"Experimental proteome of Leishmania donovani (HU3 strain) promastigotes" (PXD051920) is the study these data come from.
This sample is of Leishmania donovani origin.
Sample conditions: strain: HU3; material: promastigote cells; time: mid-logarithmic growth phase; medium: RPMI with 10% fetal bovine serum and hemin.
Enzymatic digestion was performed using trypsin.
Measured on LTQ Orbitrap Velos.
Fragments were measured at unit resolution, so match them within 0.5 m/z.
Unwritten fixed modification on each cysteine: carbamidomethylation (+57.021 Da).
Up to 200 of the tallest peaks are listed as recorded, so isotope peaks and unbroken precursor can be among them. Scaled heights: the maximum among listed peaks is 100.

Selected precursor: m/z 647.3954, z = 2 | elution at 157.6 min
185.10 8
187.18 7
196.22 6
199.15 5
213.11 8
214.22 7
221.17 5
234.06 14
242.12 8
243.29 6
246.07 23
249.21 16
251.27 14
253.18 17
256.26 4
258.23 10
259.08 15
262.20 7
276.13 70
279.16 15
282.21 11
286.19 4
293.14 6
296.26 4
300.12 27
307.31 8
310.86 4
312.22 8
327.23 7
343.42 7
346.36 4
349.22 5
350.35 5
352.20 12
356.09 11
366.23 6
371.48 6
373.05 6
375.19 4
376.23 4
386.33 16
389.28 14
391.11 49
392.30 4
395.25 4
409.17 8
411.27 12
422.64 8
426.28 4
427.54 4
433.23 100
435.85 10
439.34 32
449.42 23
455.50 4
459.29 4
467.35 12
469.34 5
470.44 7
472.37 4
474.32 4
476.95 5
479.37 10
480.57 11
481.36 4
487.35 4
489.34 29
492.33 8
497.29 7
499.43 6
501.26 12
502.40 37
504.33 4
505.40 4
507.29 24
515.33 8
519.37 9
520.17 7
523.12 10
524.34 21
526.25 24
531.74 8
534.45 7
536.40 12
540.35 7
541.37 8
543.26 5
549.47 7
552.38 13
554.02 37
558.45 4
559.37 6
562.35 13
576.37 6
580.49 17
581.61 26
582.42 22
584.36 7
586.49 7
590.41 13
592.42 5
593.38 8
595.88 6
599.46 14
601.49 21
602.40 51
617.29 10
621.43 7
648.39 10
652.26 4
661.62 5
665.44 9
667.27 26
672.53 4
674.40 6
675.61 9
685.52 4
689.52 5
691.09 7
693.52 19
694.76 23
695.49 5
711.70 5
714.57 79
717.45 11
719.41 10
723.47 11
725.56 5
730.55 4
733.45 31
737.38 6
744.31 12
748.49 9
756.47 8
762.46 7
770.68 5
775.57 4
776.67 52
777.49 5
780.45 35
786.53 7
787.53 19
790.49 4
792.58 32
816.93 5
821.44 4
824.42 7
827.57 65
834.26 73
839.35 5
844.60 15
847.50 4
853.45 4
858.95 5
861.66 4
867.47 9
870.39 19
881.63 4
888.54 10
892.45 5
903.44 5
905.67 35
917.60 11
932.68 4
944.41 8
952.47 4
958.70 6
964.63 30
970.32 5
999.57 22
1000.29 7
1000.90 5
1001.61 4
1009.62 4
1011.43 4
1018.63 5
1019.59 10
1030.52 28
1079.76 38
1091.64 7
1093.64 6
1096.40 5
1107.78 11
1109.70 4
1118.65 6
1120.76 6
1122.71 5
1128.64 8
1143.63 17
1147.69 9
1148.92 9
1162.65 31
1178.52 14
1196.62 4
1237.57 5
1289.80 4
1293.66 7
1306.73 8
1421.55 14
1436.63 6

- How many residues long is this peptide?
  The peptide has 11 residues.

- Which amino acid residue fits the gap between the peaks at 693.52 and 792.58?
  The residue matching the gap of 99.06 is valine (V), residue mass 99.07.

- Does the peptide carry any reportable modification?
  The answer is no.

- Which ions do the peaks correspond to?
  187.18	a2
258.23	y2-H2O
276.13	y2
312.22	b3-H2O
389.28	y3
439.34	a4
467.35	b4
502.40	y4
552.38	a5
562.35	b5-H2O
580.49	b5
601.49	y5
665.44	a6
693.52	b6
714.57	y6
792.58	b7
827.57	y7
905.67	b8
964.63	y8
1018.63	b9
1079.76	y9
1147.69	b10

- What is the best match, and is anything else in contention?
    TLDHLLVLLEK 99%

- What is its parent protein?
  Eukaryotic translation initiation factor 2 alpha subunit family protein (CGC20_27235, A0A504XWF1), residues 61 to 71; the same sequence is also encoded elsewhere (other genes: 4).